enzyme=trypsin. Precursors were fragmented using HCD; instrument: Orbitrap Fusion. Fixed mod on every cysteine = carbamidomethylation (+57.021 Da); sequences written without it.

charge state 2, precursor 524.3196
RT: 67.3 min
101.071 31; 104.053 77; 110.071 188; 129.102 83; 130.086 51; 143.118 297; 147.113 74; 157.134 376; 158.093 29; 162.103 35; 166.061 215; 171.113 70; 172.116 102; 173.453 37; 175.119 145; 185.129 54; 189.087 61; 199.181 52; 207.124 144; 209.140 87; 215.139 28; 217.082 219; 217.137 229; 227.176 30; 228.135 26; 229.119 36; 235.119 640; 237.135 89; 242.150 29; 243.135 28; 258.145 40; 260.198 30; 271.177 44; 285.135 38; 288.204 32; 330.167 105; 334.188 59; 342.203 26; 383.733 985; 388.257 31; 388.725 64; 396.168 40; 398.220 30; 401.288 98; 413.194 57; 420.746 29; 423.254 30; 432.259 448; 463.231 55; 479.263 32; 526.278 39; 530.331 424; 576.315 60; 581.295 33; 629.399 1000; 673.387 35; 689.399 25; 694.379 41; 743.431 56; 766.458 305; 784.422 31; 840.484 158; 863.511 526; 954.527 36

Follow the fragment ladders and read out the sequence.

In neutral form, the 2+ precursor at m/z 524.3196 has a mass of 1046.625 Da.

y ladder from the C-terminus, baseline water + proton = 19.018:
y1 175.119: +156.101 = R
y2 288.204: +113.085 = L/I
y3 401.288: +113.084 = L/I
y4 530.331: +129.043 = E
y5 629.399: +99.068 = V
y6 766.458: +137.059 = H
y7 863.511: +97.053 = P
Beyond the last y ion, up to the whole peptide (MH+): 184.12 = a gap, perhaps A + L/I

Putting the steps together: <184.12>PHVELLR. This is not a full sequence. L = Leu or Ile.

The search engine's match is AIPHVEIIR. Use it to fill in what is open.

184.12 Da is AI, whose residues add up to 184.121.
The peptide's calculated mass is 1046.624 Da.

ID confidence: 0.99
Peaks accounted for: 110.071 imm. H | 157.134 a2 | 158.093 y1-NH3 | 175.119 y1 | 185.129 b2 | 199.181 int. II-CO | 207.124 int. PH-CO | 209.140 int. HV-CO | 215.139 int. EI-CO | 227.176 int. II | 229.119 int. VE | 235.119 int. PH | 237.135 int. HV | 243.135 int. EI | 271.177 y2-NH3 | 288.204 y2 | 334.188 int. PHV | 342.203 int. VEI | 383.733 y6^2+ | 401.288 y3 | 423.254 y7-H2O^2+ | 432.259 y7^2+ | 463.231 int. PHVE | 479.263 int. HVEI | 530.331 y4 | 576.315 int. PHVEI | 629.399 y5 | 689.399 int. PHVEII | 766.458 y6 | 863.511 y7
Another precursor seems to contribute: AVSELINPPKEELK (3+, m/z 522.96): 147.113 y1 | 171.113 b2 | 258.145 b3 | 260.198 y2 | 743.431 y6 | 840.484 y7 | 954.527 y8